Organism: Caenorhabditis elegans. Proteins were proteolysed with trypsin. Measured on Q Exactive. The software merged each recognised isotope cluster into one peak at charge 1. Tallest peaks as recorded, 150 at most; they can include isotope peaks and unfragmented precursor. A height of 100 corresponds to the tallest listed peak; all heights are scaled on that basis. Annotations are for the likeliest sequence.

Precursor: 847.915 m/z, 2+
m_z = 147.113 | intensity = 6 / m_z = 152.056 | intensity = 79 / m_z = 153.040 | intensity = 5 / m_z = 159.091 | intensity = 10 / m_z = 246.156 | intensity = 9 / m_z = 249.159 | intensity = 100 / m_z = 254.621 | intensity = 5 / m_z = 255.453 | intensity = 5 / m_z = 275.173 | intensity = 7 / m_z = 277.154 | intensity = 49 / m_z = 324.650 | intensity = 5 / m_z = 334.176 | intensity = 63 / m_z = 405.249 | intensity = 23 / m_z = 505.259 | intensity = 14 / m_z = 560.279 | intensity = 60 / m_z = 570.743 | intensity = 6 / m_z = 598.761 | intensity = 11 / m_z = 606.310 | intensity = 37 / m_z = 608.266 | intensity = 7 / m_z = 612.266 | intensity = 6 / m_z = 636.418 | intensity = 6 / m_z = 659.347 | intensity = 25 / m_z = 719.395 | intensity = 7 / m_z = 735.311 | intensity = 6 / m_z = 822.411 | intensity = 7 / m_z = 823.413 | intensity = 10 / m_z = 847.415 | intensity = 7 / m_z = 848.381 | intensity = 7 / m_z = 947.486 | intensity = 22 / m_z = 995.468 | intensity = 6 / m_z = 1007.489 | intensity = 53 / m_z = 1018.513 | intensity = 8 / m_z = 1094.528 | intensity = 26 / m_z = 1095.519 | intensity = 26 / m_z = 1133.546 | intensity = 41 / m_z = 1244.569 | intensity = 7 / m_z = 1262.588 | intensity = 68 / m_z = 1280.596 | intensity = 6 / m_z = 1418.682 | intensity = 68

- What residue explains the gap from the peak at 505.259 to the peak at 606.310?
  Measured gap 101.051 versus residue mass 101.048: a match to threonine (T).

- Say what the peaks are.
  249.159 -> a2, 1418.682 -> y13, 1262.588 -> y11, 334.176 -> b3, 277.154 -> b2, 1133.546 -> y10, 606.310 -> y5, 947.486 -> y8, 505.259 -> y4, 1018.513 -> y9, 275.173 -> y2, 719.395 -> y6, 1244.569 -> y11-H2O, 147.113 -> y1

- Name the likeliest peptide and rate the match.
  YLGVEDANNLTTEQK [very strong, 99%]

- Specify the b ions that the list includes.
  b2 and b3.

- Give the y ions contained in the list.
  y1, y2, y4, y5, y6, y8, y9, y10, y11 and y13.

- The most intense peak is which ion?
  Peak m/z 249.159 -> a2: the first 2 residues (YL), charge 1+, minus CO.